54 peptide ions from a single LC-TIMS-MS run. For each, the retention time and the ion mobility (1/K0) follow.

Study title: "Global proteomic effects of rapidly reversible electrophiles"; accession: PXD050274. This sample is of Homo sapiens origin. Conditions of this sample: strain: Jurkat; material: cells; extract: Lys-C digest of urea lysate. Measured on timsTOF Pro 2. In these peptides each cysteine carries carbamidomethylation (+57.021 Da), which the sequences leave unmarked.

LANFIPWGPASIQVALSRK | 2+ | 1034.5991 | 45.0 min | 1.228
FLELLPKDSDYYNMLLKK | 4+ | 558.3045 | 41.0 min | 0.877
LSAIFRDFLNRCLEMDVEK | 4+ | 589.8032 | 42.3 min | 0.869
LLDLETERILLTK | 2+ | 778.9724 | 38.3 min | 1.097
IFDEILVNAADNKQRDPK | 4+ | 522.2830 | 31.1 min | 0.818
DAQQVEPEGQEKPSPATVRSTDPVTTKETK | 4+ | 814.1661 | 21.1 min | 0.965
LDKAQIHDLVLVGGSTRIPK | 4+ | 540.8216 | 30.9 min | 0.890
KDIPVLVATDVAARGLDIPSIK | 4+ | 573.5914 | 41.5 min | 0.878
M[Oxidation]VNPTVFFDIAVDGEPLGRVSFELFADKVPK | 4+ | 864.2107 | 53.3 min | 1.093
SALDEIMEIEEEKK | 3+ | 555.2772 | 37.7 min | 0.814
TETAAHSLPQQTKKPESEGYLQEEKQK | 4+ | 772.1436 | 19.1 min | 0.991
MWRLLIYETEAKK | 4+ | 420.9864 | 33.5 min | 0.748
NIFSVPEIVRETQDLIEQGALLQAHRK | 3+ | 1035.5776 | 51.4 min | 1.232
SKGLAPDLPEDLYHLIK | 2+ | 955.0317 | 40.5 min | 1.161
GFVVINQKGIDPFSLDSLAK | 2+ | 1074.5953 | 43.1 min | 1.264
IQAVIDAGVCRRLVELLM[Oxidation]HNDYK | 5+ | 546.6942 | 43.2 min | 0.845
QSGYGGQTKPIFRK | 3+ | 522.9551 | 18.9 min | 0.820
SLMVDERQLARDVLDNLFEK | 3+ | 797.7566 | 48.1 min | 0.977
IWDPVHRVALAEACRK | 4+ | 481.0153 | 27.4 min | 0.807
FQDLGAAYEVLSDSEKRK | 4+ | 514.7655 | 33.7 min | 0.800
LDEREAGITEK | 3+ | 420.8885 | 18.9 min | 0.730
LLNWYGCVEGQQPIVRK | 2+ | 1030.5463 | 34.2 min | 1.219
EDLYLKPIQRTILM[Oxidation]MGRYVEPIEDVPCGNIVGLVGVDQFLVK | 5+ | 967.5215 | 52.8 min | 1.148
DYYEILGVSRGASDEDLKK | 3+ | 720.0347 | 31.8 min | 0.981
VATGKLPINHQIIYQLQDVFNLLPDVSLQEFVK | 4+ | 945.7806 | 55.3 min | 0.967
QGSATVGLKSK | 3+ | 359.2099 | 14.7 min | 0.714
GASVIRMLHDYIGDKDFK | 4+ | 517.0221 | 36.5 min | 0.798
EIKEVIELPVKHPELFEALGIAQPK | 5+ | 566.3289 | 41.2 min | 0.858
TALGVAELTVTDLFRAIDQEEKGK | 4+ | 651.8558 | 53.3 min | 0.929
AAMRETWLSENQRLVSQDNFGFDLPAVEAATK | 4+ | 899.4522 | 42.1 min | 1.053
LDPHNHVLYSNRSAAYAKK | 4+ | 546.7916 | 18.2 min | 0.801
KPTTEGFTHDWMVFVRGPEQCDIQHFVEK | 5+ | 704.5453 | 38.6 min | 0.953
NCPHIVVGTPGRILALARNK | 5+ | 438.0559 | 30.5 min | 0.806
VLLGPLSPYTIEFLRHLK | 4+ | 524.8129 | 46.3 min | 0.808
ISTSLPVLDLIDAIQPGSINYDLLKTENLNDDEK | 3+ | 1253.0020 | 55.2 min | 1.190
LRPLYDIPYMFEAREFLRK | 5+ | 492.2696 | 41.9 min | 0.792
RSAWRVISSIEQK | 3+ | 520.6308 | 26.8 min | 0.839
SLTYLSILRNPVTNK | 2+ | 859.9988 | 38.0 min | 1.140
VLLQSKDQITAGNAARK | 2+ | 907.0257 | 20.9 min | 1.180
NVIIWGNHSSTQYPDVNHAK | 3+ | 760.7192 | 27.7 min | 0.968
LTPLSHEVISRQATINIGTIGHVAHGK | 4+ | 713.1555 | 30.6 min | 0.975
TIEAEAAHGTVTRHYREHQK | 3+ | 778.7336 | 15.5 min | 0.961
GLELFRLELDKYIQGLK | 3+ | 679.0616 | 46.8 min | 0.927
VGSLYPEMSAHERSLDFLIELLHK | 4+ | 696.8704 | 45.6 min | 0.913
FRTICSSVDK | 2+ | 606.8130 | 20.4 min | 0.915
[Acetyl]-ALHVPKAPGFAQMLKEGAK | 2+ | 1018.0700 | 34.9 min | 1.213
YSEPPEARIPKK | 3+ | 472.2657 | 19.2 min | 0.759
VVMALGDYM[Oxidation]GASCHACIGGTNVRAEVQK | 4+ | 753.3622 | 29.7 min | 1.020
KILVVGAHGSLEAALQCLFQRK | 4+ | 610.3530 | 41.5 min | 0.919
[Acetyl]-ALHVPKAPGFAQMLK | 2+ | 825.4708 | 37.3 min | 1.110
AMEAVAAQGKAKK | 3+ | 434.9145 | 13.3 min | 0.727
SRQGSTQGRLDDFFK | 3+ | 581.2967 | 27.3 min | 0.869
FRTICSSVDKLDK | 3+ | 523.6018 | 23.4 min | 0.846
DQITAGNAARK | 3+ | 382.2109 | 14.1 min | 0.716